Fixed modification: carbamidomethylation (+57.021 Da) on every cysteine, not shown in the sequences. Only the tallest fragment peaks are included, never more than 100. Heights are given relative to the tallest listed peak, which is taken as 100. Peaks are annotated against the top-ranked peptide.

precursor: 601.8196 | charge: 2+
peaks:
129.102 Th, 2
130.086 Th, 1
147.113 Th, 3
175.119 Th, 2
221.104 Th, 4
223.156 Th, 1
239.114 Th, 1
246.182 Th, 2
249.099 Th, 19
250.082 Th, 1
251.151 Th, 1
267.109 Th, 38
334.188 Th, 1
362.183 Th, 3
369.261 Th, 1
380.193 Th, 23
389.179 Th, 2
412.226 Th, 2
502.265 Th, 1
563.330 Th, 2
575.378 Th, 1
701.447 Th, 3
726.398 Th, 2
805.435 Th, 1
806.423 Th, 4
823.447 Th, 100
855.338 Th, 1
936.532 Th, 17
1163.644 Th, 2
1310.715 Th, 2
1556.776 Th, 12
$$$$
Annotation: 175.119: y1, 563.330: y5, 726.398: y6, 823.447: y7, 412.226: y7^2, 936.532: y8, 267.109: b2, 380.193: b3, 806.423: y7-17, 249.099: b2-18, 362.183: b3-18, 239.114: a2, 223.156: HI-28 internal, 251.151: HI internal, 389.179: PYGA internal, 502.265: PYGAI internal
Sequence: EHIPYGAIFR
Confidence: confident, 99%
Alternatives: none close
Mods: none
Theoretical neutral mass: 1201.6244 Da
Bond coverage: 5 of 9
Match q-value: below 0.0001
Measured neutral mass: 1201.625 Da

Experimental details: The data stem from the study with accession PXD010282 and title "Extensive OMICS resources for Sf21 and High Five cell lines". The study's record names Spodoptera frugiperda and Trichoplusia ni. Experimental condition: strain: High Five; material: cells; extract: tryptic peptides, high pH reversed-phase prefractionated; method: MaxQuant Andromeda peak list, HCD FTMS. Proteolytic enzyme: trypsin. Fragments with a clear isotope pattern were recalculated as singly charged ions.